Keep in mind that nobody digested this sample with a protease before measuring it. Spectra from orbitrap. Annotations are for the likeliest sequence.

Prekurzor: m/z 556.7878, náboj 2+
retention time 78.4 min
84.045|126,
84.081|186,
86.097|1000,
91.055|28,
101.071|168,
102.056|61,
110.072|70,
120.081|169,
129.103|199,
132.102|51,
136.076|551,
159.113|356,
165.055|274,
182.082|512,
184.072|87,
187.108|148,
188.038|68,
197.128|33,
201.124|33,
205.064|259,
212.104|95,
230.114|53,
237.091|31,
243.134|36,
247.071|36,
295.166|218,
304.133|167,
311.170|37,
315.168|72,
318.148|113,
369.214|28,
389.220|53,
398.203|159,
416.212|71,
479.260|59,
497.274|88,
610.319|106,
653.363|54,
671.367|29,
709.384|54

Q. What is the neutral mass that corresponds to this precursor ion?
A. Take the m/z, subtract 1.00728, multiply what remains by 2, and you get 1111.561 Da.

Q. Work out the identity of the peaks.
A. {"84.045": "imm. Q-NH3", "86.097": "imm. L/I", "101.071": "imm. Q", "136.076": "imm. Y", "159.113": "a2", "182.082": "y1", "187.108": "b2", "201.124": "int(TV)", "205.064": "int(GM(ox))", "212.104": "int(QT-H2O)", "230.114": "int(QT)", "295.166": "y2", "304.133": "int(VGM(ox))", "315.168": "b3", "318.148": "int(GM(ox)L)", "398.203": "b4-H2O", "416.212": "b4", "497.274": "b5-H2O", "653.363": "b7-H2O", "671.367": "b7"}

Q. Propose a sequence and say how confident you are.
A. SVQTVVGM(ox)LY
Confidence: secure, 99%

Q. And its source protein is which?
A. Ubiquinone biosynthesis O-methyltransferase, mitochondrial (COQ3, Q9NZJ6), residues 300 to 309.